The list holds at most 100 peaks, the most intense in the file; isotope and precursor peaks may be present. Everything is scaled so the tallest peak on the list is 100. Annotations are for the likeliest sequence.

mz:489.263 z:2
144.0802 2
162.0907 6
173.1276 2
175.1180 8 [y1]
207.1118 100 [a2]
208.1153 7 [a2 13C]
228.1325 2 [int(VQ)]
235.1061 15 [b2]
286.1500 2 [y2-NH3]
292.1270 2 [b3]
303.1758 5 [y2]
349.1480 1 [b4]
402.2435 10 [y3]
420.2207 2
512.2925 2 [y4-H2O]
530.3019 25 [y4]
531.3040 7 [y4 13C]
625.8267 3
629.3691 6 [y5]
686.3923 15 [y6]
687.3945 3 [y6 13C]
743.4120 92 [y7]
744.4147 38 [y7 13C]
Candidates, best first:
  SFGGVQVQR	99%
Mods: none
Elemental formula: C42H68N14O13
Monoisotopic mass: 976.5090 Da
Explained intensity: 96%
Order not fixed by the main ion series: S1-F2

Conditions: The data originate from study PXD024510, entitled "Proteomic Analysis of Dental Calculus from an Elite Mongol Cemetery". Shotgun palaeoproteomics of ancient human dental calculus from Mongol-era elite individuals in permafrost burials was used to detect dietary proteins, especially milk proteins from yak, horse, cattle and sheep/goat. Calculus from 11 adult individuals was analysed, one run per individual, with no experimental groups. Dental calculus demineralised and proteins extracted by SP3 modified for calculus, trypsin digestion; nanoLC on C18 HSS T3 column, Q Exactive or Q Exactive HF, data-dependent top-12 HCD. Recorded for this sample: organism: Homo sapiens; material: dental calculus (archaeological); extract: SP3 protein extraction, trypsin digest. The protease here was trypsin.